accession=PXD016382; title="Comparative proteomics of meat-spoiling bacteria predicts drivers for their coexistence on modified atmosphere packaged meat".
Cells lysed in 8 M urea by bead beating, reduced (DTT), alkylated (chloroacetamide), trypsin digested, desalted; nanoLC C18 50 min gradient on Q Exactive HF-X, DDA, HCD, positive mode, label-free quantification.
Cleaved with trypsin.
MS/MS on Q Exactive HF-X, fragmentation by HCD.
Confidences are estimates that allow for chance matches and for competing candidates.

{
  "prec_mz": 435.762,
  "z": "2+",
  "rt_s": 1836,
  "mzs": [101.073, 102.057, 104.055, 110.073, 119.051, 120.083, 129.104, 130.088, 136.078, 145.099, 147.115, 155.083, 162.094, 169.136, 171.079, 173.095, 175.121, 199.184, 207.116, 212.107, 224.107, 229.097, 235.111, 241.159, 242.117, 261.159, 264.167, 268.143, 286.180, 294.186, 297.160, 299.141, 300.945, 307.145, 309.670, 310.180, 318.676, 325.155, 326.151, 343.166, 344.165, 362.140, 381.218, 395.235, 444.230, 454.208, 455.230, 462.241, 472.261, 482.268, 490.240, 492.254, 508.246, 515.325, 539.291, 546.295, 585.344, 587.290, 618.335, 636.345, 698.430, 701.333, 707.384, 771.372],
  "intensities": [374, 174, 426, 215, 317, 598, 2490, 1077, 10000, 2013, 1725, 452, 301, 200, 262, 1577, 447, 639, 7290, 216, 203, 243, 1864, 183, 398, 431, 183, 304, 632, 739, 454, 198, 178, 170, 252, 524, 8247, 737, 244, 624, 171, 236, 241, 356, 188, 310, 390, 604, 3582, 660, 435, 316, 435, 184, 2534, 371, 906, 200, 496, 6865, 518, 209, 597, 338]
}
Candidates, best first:
#1 TAIIPNNK (prob. 0.99)
Explained intensity: 24% | Cleavages seen: 5 of 7 | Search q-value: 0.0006 | Protein match: L-lactate dehydrogenase (ldh, A0A2X0QQL6) | Observed mass: 869.509 Da
Labelled peaks: y1-H2O = 129.104; y1-NH3 = 130.088; a2 = 145.099; y1 = 147.115; b2-H2O = 155.083; b2 = 173.095; y2 = 261.159; b3 = 286.180; internal PNN = 326.151; y4-NH3 = 455.230; y4 = 472.261; y5 = 585.344; y6 = 698.430; b7-NH3 = 707.384